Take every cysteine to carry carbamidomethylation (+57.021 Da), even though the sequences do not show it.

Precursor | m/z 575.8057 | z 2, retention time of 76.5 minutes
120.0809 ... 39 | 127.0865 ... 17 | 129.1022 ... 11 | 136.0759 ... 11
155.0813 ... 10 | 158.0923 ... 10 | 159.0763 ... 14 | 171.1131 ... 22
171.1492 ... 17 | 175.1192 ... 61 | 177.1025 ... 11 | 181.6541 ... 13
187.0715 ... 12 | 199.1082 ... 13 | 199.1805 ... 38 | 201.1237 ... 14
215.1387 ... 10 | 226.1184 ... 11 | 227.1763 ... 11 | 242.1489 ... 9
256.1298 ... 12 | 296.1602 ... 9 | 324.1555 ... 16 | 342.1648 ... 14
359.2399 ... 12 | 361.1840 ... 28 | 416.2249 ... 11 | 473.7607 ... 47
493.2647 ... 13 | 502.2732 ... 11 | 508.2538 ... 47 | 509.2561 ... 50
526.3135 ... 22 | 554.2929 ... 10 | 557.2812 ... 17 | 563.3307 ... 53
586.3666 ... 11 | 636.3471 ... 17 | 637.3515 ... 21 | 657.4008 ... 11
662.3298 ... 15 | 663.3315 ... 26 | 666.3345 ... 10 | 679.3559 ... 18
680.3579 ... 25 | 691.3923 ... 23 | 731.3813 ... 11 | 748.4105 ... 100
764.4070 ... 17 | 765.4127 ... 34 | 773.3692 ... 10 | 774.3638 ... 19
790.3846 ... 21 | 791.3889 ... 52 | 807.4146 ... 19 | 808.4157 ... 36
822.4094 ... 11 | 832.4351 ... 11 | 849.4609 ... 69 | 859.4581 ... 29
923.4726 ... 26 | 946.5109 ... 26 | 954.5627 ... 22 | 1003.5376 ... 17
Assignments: 120.0809 (F immonium), 158.0923 (y1-NH3), 175.1192 (y1), 177.1025 (a2), 256.1298 (int GPT), 359.2399 (y3), 416.2249 (y8-H2O²⁺), 473.7607 (y9²⁺), 493.2647 (y10-H2O²⁺), 502.2732 (y10²⁺), 563.3307 (y5), 691.3923 (y6), 731.3813 (y7-NH3), 748.4105 (y7), 774.3638 (b8-H2O), 832.4351 (y8-NH3), 849.4609 (y8), 946.5109 (y9), 1003.5376 (y10)
Call: FGPTGQGFALR
P(correct): 99%
Modifications: none; Molecular formula: C53H79N15O14; Theoretical neutral mass: 1149.5931 Da; Mass error: +3.3 ppm; Cleavages seen: 8 of 10; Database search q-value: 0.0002; Protein: Probable O-methyltransferase Omt (omt, O06551); Position in protein: 57-67; Order taken from the database: G7-F8, A9-L10

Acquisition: Material from Mycobacterium tuberculosis H37Rv was analysed. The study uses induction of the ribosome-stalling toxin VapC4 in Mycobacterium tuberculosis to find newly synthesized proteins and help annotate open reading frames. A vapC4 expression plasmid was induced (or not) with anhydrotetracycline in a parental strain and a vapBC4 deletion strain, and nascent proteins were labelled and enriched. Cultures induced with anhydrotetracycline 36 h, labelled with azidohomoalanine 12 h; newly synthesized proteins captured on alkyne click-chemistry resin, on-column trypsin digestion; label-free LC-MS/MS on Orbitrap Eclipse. The proteins had been digested by trypsin. Acquisition was done on Orbitrap Eclipse.